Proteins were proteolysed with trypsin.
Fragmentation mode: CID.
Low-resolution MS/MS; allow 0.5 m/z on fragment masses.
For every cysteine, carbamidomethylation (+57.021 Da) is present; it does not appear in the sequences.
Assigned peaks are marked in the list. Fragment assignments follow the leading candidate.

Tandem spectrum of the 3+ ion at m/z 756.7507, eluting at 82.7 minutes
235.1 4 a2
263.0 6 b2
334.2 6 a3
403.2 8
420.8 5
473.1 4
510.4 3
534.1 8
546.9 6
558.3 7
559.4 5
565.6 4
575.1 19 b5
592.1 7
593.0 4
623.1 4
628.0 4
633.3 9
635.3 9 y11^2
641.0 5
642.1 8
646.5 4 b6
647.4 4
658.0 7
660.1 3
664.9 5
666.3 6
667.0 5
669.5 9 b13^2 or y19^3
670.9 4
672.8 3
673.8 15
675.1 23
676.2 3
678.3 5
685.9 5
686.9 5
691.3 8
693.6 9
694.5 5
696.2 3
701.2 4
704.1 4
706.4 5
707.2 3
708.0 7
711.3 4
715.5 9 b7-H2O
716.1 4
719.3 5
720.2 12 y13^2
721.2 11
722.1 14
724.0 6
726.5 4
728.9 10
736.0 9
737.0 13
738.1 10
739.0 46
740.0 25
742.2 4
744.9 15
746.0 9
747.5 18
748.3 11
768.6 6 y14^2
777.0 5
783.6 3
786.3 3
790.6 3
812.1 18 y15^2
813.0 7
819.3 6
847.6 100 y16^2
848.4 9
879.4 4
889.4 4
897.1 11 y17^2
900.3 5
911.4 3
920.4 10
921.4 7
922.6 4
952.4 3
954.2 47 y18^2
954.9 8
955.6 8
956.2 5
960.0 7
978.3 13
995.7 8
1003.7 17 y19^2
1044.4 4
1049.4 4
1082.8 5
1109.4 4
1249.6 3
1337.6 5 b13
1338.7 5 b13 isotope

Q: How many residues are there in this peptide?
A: Peptide length = 21 residues.

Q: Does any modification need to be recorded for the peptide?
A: No modification to report.

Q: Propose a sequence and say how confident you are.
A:
  DFVNVASPLGVTHFLILSNPK | 99%

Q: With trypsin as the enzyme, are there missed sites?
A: None.